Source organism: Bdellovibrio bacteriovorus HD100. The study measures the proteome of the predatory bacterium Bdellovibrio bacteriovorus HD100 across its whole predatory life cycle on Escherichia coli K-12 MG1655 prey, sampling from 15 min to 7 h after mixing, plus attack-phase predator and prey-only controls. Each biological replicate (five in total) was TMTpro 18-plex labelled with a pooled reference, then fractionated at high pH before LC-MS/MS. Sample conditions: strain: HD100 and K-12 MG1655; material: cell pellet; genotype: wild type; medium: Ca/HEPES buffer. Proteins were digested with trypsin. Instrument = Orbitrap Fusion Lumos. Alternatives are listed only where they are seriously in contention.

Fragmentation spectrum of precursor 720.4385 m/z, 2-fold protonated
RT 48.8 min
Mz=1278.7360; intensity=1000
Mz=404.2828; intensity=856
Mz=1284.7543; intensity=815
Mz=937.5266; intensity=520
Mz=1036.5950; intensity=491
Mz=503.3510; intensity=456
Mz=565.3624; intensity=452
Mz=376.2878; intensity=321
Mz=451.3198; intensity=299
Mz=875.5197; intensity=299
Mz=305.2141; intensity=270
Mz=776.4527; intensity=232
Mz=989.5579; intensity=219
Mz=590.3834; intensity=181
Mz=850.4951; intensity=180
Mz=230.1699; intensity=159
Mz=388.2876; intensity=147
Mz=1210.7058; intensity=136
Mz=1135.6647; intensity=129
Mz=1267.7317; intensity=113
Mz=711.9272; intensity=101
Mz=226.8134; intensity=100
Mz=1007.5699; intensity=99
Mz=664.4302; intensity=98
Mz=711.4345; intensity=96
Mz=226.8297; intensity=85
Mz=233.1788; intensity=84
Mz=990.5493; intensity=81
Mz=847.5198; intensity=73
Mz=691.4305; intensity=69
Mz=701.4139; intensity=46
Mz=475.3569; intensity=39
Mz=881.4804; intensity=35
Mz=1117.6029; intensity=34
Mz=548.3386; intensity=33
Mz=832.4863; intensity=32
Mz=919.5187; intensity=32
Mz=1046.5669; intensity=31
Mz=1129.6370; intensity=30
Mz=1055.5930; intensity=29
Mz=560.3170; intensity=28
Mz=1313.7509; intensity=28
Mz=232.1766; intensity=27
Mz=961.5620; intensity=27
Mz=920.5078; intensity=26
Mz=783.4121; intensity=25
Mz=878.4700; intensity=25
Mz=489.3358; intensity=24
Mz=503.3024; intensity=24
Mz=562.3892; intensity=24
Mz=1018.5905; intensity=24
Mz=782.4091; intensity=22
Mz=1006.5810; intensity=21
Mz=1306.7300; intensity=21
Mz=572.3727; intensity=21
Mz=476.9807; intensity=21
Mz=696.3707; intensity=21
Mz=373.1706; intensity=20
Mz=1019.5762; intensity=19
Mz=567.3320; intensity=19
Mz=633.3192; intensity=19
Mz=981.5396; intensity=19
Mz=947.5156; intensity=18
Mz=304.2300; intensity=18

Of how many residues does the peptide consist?
8 residues long.

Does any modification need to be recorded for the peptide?
Yes - a TMTpro tag on the N-terminus and a TMTpro tag on K8.

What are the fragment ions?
[(451.3198, "y1"), (565.3624, "y2"), (664.4302, "y3"), (850.4951, "y5"), (937.5266, "y6"), (1036.5950, "y7"), (404.2828, "b1"), (503.3510, "b2"), (590.3834, "b3"), (776.4527, "b5"), (875.5197, "b6"), (989.5579, "b7"), (548.3386, "y2-NH3"), (832.4863, "y5-H2O"), (919.5187, "y6-H2O"), (920.5078, "y6-NH3"), (1018.5905, "y7-H2O"), (1019.5762, "y7-NH3"), (572.3727, "b3-H2O"), (701.4139, "b4-H2O"), (376.2878, "a1"), (475.3569, "a2"), (562.3892, "a3"), (847.5198, "a6"), (961.5620, "a7"), (711.4345, "precursor-H2O^2+"), (711.9272, "precursor-NH3^2+"), (373.1706, "int. VSEG"), (305.2141, "cleaved tag")]

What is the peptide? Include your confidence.
[TMTpro]-VVSEGVNK[TMTpro] (99%)